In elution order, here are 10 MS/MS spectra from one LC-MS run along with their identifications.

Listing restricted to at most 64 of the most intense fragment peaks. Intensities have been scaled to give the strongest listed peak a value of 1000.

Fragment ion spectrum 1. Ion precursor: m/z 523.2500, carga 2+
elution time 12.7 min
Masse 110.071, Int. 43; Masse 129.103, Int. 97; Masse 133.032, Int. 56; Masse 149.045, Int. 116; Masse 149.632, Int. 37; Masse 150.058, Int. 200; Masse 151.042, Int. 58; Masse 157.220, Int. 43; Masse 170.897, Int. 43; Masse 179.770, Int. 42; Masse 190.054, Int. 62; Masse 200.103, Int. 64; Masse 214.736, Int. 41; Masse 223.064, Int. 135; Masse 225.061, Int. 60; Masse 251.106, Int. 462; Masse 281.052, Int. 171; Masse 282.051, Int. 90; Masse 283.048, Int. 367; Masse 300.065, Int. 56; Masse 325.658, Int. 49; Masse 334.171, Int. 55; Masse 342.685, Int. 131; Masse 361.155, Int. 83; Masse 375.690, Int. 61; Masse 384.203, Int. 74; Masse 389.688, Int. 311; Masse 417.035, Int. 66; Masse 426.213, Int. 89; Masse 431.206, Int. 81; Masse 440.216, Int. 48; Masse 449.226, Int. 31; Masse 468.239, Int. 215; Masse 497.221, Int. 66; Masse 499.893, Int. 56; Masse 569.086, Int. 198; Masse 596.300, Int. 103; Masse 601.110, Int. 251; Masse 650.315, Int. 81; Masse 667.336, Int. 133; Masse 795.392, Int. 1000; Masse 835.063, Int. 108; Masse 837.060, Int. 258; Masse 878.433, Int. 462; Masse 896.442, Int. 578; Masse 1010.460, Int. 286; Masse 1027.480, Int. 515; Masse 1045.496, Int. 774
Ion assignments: 150.058 is y1 | 251.106 is y2 | 468.239 is b4 | 596.300 is b5 | 667.336 is b6 | 334.171 is b6++ | 795.392 is b7 | 896.442 is b8 | 361.155 is y3-H2O | 650.315 is b6-NH3 | 325.658 is b6-NH3++ | 389.688 is b7-NH3++ | 878.433 is b8-H2O | 440.216 is b8-NH3++ | 1045.496 is precursor | 200.103 is int(QA) | 110.071 is Imm-H
Likeliest peptide: KAMHQAQTM - 99%
Formula: C42H72N14O13S2 | Calculated mass: 1044.4845 Da | Bonds covered: 5 of 8 | Residues whose order the peaks leave open: K1-H4

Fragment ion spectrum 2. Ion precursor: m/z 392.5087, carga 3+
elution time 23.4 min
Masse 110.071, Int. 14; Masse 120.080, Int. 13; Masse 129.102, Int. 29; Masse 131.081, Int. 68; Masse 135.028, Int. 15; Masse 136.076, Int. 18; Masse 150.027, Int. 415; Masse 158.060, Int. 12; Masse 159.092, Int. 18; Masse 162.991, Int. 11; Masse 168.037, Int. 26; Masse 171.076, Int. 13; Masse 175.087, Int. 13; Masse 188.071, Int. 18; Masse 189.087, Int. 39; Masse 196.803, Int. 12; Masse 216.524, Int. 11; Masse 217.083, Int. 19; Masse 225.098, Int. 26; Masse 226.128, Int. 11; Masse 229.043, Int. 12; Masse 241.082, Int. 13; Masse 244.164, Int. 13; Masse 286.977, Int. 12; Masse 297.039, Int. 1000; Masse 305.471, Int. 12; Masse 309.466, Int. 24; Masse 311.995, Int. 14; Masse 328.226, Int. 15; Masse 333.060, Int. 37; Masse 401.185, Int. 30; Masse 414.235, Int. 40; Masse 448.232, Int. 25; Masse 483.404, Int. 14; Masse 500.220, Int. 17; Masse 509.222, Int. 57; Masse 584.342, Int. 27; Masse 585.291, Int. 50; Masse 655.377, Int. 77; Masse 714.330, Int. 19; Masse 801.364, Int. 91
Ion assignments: 448.232 is y3 | 585.291 is y4 | 714.330 is y5 | 801.364 is y6 | 401.185 is y6++ | 509.222 is y8++ | 500.220 is y8-H2O++ | 131.081 is a2 | 110.071 is Imm-H | 159.092 is Imm-W
Likeliest peptide: SASESEHRSW - 99%
Formula: C48H70N16O19 | Calculated mass: 1174.5003 Da | Bonds covered: 5 of 9 | Residues whose order the peaks leave open: S1-A2, S3-E4, R8-W10

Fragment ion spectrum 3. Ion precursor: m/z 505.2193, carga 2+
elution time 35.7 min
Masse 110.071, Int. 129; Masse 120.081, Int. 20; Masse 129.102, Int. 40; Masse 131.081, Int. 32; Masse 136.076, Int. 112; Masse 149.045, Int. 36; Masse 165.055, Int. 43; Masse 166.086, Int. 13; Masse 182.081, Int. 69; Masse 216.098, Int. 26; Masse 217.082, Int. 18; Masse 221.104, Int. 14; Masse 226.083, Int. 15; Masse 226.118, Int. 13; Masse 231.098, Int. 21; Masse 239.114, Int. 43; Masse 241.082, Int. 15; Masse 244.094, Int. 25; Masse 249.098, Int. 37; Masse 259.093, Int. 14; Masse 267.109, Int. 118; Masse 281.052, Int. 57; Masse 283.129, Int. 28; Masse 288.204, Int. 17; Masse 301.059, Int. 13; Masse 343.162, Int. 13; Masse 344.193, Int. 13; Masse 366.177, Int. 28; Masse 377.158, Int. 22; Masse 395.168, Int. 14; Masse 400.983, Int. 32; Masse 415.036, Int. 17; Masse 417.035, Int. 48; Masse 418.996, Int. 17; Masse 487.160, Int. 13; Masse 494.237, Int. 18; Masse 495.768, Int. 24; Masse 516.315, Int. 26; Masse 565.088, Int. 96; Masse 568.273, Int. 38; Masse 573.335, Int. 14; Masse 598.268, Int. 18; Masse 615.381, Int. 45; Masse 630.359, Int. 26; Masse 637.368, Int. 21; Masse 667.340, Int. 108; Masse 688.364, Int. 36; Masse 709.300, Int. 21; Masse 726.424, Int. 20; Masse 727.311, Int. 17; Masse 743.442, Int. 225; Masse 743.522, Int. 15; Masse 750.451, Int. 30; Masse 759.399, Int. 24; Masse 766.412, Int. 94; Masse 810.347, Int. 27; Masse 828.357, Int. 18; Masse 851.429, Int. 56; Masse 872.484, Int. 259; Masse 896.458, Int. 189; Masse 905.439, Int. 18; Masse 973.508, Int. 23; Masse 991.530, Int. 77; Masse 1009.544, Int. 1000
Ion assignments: 182.081 is y1 | 283.129 is y2 | 366.177 is b3 | 598.268 is b5 | 727.311 is b6 | 828.357 is b7 | 709.300 is b6-H2O | 810.347 is b7-H2O | 110.071 is Imm-H | 136.076 is Imm-Y
Likeliest peptide: VEHMTETY - 90%
Formula: C43H64N10O16S | Calculated mass: 1008.4222 Da | Bonds covered: 4 of 7 | Residues whose order the peaks leave open: V1-H3, M4-T5

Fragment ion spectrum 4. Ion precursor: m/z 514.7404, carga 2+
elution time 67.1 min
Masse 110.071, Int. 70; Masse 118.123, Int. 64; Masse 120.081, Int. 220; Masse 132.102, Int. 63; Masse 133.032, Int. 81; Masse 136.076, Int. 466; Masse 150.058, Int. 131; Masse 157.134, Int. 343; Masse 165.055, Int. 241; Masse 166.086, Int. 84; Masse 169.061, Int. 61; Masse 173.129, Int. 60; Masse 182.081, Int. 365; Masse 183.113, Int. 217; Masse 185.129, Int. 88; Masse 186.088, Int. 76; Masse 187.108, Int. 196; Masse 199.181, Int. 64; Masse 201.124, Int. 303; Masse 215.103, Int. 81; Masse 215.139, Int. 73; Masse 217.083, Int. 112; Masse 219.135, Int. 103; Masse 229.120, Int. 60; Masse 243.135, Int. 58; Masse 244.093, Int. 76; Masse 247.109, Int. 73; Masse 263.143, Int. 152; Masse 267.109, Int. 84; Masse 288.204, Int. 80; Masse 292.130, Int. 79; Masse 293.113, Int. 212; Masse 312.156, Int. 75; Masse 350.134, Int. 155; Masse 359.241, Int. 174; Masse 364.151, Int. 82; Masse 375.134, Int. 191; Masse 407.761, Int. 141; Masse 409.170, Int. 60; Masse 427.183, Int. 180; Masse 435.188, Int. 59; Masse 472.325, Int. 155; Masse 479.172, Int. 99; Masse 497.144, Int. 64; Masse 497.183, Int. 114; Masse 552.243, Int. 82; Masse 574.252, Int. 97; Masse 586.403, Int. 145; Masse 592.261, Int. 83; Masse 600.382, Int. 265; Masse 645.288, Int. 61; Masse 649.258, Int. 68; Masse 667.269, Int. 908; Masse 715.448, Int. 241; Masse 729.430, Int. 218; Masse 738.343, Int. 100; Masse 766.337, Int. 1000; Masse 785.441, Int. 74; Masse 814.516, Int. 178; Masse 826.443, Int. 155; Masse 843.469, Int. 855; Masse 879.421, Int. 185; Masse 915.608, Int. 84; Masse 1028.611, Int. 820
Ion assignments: 150.058 is y1 | 263.143 is y2 | 267.109 is b2 | 552.243 is b5 | 667.269 is b6 | 766.337 is b7 | 879.421 is b8 | 649.258 is b6-H2O | 738.343 is a7 | 110.071 is Imm-H
Likeliest peptide: HEADVDVLM - 99%
Formula: C43H69N11O16S | Calculated mass: 1027.4644 Da | Bonds covered: 5 of 8 | Residues whose order the peaks leave open: H1-E2, A3-V5
Further peaks fit a co-eluting peptide: ALNEQIARL (2+, m/z 514.30): 132.102 is y1 | 185.129 is b2 | 288.204 is y2 | 359.241 is y3 | 472.325 is y4 | 600.382 is y5 | 729.430 is y6 | 843.469 is y7

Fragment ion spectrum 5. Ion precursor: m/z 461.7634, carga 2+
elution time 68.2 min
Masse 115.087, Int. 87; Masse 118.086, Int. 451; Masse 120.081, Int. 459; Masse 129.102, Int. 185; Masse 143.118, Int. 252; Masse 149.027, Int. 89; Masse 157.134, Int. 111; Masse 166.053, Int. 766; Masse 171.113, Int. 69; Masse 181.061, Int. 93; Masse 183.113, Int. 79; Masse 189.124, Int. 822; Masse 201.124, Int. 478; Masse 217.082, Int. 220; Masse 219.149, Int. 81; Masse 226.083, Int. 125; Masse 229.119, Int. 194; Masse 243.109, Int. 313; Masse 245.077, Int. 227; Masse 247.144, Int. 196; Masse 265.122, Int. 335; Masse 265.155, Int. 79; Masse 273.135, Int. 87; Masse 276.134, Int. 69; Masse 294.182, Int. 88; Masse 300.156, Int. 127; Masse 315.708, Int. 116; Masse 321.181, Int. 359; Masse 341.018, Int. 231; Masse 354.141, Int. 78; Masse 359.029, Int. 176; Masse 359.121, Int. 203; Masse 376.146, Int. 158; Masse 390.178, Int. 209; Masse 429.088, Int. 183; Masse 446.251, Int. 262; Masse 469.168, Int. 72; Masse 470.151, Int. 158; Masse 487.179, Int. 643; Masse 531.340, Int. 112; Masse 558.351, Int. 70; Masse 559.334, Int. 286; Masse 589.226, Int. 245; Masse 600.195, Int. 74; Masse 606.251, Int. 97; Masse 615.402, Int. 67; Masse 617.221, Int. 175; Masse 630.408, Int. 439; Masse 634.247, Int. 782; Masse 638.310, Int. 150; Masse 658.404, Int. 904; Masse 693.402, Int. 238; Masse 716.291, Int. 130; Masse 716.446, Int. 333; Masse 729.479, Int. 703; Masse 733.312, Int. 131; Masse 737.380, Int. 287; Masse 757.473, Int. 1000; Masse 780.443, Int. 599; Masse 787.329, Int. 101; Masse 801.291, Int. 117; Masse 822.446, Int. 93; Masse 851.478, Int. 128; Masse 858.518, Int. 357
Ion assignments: 166.053 is y1 | 265.122 is y2 | 780.443 is y6 | 851.478 is y7 | 446.251 is b4 | 559.334 is b5 | 658.404 is b6 | 757.473 is b7 | 201.124 is y2-CH4SO | 716.446 is y6-CH4SO | 115.087 is a2 | 531.340 is a5 | 630.408 is a6 | 729.479 is a7 | 120.081 is Imm-F
Likeliest peptide: AAFRIVVM(+15.99) - 99%
Formula: C42H71N11O10S | Calculated mass: 921.5106 Da | Bonds covered: 6 of 7 | Residues whose order the peaks leave open: F3-R4

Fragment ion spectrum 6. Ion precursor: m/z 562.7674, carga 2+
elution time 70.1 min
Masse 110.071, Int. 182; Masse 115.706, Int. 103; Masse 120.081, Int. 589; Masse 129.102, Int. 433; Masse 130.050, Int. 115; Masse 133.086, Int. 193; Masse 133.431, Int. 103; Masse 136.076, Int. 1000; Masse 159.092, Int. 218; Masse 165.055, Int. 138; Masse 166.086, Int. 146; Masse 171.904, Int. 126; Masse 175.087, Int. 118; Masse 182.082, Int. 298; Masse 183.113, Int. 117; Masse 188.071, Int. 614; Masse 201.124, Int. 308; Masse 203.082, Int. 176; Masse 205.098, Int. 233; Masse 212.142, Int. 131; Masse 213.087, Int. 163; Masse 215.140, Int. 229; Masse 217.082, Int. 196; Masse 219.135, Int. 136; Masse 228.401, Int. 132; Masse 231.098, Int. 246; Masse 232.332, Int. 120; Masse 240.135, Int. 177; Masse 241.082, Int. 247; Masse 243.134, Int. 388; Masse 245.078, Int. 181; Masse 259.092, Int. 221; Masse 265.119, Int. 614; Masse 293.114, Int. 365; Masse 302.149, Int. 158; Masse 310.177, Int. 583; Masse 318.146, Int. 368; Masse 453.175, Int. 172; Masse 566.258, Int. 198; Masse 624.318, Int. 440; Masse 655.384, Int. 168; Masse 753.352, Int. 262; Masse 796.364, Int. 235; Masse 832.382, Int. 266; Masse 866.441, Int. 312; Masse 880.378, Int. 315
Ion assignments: 182.082 is y1 | 310.177 is y2 | 624.318 is y4 | 753.352 is y5 | 866.441 is y6 | 259.092 is b2 | 241.082 is b2-H2O | 231.098 is a2 | 136.076 is Imm-Y | 159.092 is Imm-W
Likeliest peptide: EELEWQKY - 99%
Formula: C52H73N11O17 | Calculated mass: 1123.5186 Da | Bonds covered: 5 of 7 | Residues whose order the peaks leave open: W5-Q6

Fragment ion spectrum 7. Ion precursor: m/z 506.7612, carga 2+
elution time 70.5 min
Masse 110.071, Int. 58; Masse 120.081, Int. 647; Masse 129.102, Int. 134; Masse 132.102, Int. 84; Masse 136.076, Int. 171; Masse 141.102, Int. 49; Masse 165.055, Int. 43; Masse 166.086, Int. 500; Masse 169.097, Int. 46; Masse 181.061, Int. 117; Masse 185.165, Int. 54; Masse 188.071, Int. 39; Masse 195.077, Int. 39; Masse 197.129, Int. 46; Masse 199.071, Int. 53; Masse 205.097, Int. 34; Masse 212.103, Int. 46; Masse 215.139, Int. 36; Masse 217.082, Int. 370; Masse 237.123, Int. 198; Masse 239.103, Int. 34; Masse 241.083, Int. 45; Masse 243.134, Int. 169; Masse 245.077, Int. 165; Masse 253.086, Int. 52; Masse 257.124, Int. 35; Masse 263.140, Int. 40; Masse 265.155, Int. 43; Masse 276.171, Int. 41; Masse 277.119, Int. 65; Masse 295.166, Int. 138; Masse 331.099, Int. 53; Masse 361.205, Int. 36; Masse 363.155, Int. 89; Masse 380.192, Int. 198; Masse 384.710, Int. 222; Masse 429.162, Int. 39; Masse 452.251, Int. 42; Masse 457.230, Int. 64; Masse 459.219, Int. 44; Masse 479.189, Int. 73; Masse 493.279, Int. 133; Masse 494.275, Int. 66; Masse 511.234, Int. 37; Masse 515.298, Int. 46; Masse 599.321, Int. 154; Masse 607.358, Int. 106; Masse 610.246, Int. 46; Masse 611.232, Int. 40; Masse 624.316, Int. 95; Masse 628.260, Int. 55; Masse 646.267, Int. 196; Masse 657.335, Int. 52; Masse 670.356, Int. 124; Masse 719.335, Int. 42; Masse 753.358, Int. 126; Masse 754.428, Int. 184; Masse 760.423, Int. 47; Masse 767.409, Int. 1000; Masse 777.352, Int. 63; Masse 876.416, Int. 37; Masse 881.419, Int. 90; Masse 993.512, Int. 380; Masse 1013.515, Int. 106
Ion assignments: 132.102 is y1 | 243.134 is b2 | 380.192 is b3 | 493.279 is b4 | 624.316 is b5 | 753.358 is b6 | 881.419 is b7 | 215.139 is a2 | 110.071 is Imm-H
Likeliest peptide: LEHIMEQL - 90%
Formula: C44H73N11O14S | Calculated mass: 1011.5059 Da | Bonds covered: 6 of 7 | Residues whose order the peaks leave open: L1-E2

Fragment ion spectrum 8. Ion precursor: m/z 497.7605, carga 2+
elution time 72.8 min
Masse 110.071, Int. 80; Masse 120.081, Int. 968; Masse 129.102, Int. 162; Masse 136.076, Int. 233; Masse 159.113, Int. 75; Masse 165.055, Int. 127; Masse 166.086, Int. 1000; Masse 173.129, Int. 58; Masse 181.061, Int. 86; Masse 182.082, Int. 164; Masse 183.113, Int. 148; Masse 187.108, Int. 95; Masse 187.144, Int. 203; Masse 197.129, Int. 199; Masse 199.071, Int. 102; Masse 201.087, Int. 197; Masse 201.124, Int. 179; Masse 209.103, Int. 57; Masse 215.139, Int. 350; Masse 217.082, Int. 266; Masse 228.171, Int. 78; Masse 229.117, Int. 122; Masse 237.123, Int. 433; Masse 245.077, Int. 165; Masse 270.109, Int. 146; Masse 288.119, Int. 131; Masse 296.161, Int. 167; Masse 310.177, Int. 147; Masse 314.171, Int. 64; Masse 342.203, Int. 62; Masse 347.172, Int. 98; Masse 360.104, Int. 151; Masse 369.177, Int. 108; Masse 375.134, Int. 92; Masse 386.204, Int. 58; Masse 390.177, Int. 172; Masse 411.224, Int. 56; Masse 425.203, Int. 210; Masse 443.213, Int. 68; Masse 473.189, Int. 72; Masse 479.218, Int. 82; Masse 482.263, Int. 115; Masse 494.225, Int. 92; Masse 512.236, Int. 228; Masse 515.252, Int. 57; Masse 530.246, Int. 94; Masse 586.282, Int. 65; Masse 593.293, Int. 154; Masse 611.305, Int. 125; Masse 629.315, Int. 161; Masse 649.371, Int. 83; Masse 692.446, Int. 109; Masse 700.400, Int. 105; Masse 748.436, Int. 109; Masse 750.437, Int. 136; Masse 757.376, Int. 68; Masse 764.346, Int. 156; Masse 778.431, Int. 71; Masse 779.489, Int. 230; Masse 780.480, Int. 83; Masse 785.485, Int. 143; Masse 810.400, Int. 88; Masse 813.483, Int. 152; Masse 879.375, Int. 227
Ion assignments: 182.082 is y1 | 310.177 is y2 | 750.437 is y6 | 245.077 is b2 | 360.104 is b3 | 473.189 is b4 | 217.082 is a2 | 136.076 is Imm-Y
Likeliest peptide: DEDLLVKY - 90%
Formula: C45H71N9O16 | Calculated mass: 993.5019 Da | Bonds covered: 5 of 7 | Residues whose order the peaks leave open: D1-E2, L5-V6
Further peaks fit a co-eluting peptide: EIAESVQAF (2+, m/z 497.25): 166.086 is y1 | 237.123 is y2 | 314.171 is b3 | 443.213 is b4 | 530.246 is b5 | 629.315 is b6 | 757.376 is b7

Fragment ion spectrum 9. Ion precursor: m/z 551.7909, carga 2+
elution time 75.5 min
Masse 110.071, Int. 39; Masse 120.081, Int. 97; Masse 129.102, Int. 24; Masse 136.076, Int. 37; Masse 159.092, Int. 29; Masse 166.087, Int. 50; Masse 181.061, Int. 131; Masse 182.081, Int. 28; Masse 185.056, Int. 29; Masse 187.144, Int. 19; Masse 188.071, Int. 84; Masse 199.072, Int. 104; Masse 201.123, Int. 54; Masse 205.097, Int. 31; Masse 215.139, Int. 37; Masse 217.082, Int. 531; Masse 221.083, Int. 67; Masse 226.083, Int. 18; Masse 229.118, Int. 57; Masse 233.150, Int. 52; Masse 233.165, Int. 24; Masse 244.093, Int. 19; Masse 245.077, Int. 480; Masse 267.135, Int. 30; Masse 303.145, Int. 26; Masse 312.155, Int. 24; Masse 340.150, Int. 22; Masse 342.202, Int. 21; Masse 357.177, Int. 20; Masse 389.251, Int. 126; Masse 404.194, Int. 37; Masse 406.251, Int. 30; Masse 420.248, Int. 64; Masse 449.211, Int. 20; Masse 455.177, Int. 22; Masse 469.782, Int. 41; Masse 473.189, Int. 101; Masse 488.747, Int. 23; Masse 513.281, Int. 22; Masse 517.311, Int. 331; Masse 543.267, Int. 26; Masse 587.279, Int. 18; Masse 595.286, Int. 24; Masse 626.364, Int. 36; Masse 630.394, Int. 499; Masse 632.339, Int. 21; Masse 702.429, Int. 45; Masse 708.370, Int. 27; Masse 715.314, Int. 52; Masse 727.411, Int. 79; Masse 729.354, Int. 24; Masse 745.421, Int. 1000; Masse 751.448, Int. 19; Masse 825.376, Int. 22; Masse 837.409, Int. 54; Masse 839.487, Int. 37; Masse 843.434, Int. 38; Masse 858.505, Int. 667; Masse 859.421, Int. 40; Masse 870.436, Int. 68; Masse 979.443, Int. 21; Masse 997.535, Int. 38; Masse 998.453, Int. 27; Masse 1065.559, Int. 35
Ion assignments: 233.150 is y2 | 389.251 is y3 | 517.311 is y4 | 630.394 is y5 | 745.421 is y6 | 858.505 is y7 | 245.077 is b2 | 473.189 is b4 | 870.436 is b7 | 215.139 is y2-H2O | 727.411 is y6-H2O | 340.150 is b3-H2O | 455.177 is b4-H2O | 217.082 is a2 | 201.123 is int(LD-CO) | 229.118 is int(LD) | 342.202 is int(LDL) | 357.177 is int(DLQ) | 513.281 is int(DLQR)
Likeliest peptide: DELDLQRTL - 99%
Formula: C46H79N13O18 | Calculated mass: 1101.5666 Da | Bonds covered: 6 of 8 | Residues whose order the peaks leave open: D1-E2, T8-L9

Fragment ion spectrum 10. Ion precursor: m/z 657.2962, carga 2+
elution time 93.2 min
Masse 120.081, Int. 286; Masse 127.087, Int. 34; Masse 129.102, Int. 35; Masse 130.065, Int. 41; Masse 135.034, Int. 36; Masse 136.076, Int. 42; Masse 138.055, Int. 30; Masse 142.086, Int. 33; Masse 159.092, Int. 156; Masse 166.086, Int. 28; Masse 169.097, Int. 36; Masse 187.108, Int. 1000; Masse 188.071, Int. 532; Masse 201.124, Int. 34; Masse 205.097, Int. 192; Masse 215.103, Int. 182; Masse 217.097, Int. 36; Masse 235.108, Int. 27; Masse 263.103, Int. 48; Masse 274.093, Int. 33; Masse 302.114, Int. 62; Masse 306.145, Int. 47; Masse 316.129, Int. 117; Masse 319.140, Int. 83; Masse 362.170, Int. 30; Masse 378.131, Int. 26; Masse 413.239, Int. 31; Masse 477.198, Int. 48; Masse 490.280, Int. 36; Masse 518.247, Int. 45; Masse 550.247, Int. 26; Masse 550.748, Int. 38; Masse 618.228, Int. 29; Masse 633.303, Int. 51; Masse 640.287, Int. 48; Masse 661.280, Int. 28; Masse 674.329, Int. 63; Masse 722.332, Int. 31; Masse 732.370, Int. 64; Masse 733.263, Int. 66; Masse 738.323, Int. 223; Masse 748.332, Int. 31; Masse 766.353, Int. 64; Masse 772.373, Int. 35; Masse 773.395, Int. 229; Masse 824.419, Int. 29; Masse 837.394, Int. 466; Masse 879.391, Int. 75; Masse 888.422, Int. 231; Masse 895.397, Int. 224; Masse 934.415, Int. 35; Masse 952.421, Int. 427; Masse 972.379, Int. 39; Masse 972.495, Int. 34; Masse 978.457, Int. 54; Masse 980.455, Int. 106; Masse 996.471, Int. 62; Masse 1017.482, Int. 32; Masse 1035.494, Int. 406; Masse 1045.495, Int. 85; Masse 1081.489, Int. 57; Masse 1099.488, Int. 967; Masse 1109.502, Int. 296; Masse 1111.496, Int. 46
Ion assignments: 205.097 is y1 | 738.323 is y5 | 837.394 is y6 | 952.421 is y7 | 1099.488 is y8 | 550.247 is y8++ | 215.103 is b2 | 362.170 is b3 | 477.198 is b4 | 732.370 is b6 | 980.455 is b8 | 1109.502 is b9 | 316.129 is y2-H2O | 674.329 is y5-CH4SO | 773.395 is y6-CH4SO | 888.422 is y7-CH4SO | 934.415 is y7-H2O | 1035.494 is y8-CH4SO | 518.247 is y8-CH4SO++ | 1045.495 is b9-CH4SO | 187.108 is a2 | 235.108 is int(FD-CO) | 263.103 is int(FD) | 378.131 is int(TM(+15.99)E) | 120.081 is Imm-F | 159.092 is Imm-W
Likeliest peptide: DVFDVRTM(+15.99)EW - 99%
Formula: C58H84N14O19S | Calculated mass: 1312.5758 Da | Bonds covered: 7 of 9 | Residues whose order the peaks leave open: D1-V2, T7-M8

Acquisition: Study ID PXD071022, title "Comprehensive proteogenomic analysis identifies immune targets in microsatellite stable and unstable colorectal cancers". The sample analysed here came from Homo sapiens. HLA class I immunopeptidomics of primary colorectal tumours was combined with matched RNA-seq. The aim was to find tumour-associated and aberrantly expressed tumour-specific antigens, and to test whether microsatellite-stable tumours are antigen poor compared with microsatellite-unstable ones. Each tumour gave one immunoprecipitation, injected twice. Recorded for this sample: material: primary tumor tissue (large intestine); clinical group: colorectal adenocarcinoma; extract: HLA class I peptides (W6/32 immunoprecipitation). No protease was used to prepare these peptides. The experiment used Orbitrap Ascend as its mass spectrometer.